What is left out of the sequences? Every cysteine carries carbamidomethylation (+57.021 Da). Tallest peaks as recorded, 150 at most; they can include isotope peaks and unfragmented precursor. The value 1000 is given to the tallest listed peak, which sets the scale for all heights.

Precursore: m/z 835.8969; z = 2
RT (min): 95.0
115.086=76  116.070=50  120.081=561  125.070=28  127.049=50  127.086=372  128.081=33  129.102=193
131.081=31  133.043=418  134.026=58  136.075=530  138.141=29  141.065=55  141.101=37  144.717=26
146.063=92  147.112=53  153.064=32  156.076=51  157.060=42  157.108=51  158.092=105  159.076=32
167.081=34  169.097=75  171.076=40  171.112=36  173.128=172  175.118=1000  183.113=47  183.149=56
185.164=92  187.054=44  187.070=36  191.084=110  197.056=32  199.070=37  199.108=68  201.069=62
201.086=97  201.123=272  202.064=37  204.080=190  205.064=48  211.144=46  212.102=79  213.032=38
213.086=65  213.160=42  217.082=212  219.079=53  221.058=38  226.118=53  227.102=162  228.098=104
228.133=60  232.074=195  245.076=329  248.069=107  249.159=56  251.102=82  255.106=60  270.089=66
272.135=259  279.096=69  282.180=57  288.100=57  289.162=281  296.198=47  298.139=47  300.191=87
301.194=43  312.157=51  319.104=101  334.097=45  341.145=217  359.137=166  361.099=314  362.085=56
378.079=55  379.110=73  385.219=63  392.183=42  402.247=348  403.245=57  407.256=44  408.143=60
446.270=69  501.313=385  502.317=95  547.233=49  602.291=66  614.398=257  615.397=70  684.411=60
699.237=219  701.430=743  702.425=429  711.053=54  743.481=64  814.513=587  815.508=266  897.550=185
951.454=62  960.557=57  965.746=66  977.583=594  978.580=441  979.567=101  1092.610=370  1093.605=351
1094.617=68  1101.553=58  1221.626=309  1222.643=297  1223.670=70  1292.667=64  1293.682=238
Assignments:
  133.043 imm(C(cam))
  136.075 imm(Y)
  157.108 y1-H2O
  158.092 y1-NH3
  173.128 internal LS-CO
  175.118 y1
  183.113 internal LS-H2O
  185.164 internal LV-CO
  191.084 a2
  201.069 b2-H2O
  201.086 internal AE
  201.123 internal LS
  204.080 internal CA-CO
  213.160 internal LV
  217.082 internal ED-CO
  219.079 b2
  228.133 internal LN
  232.074 internal CA
  245.076 internal ED
  248.069 internal SC
  251.102 internal DY-CO
  272.135 y2-NH3
  279.096 internal DY
  282.180 internal SLV-H2O
  289.162 y2
  300.191 internal SLV
  319.104 internal SCA
  361.099 b3-H2O
  379.110 b3
  385.219 y3-NH3
  392.183 internal DYL
  402.247 y3
  501.313 y4
  502.317 y4 isotope
  614.398 y5
  615.397 y5 isotope
  684.411 y6-NH3
  701.430 y6
  814.513 y7
  960.557 y8-NH3
  977.583 y8
  978.580 y8 isotope
  1092.610 y9
  1093.605 y9 isotope
  1094.617 y9 2nd isotope
  1292.667 y11
ID: MSCAEDYLSLVLNR, firm, 99%
Mods: only the fixed ones | Molecular formula: C70H115N19O24S2 | Calculated monoisotopic mass: 1669.7804 Da | Mass error: -0.7 ppm | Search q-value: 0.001 | Source protein: Albumin (ALB, A0A6I9IHM8) | Protein positions: 469-482

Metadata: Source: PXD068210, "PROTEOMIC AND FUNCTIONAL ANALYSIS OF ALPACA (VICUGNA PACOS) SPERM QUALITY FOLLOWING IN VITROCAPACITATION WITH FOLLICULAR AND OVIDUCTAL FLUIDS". This one is from Vicugna pacos. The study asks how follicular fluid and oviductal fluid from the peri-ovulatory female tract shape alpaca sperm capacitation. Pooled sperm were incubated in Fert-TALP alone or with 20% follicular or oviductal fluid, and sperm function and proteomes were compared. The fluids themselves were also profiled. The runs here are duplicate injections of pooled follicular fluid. Experimental condition: material: follicular fluid; time: preovulatory (7-9 mm follicles). Enzyme used for proteolysis: trypsin. Instrument and fragmentation method: Q Exactive, HCD.